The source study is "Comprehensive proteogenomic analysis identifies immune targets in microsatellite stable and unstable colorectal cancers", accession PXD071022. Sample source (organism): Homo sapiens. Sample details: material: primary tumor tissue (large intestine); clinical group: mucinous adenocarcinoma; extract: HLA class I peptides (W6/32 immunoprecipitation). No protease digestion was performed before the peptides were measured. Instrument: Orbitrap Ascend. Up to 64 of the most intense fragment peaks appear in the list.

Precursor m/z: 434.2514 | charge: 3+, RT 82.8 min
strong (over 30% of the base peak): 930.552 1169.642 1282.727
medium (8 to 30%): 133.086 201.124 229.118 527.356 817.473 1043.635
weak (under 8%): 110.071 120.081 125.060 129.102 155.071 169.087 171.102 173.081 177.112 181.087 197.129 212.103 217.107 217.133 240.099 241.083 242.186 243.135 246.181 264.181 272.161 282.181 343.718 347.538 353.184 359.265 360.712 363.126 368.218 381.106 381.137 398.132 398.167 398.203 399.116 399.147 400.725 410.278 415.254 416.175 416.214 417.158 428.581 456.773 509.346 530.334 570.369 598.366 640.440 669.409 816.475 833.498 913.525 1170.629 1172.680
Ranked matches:
1) QEIPFRLREI: 0.99
PTMs: none
Chemical formula: C59H97N17O16
Error: +1.9 ppm
Bond coverage: 7 of 9
Neutral mass: 1299.732 Da
Stretches of unproven order: L7-E9
Peak labels:
- 530.334: y4
- 343.718: y5++ +R
- 833.498: y6 +F
- 930.552: y7 +P
- 1043.635: y8 +I
- 1172.680: y9 +E
- 1169.642: b9
- 243.135: y2-H2O
- 669.409: y5-NH3
- 816.475: y6-NH3
- 913.525: y7-NH3
- 456.773: y7-H2O++
- 240.099: b2-H2O
- 241.083: b2-NH3
- 353.184: b3-H2O
- 120.081: imm. F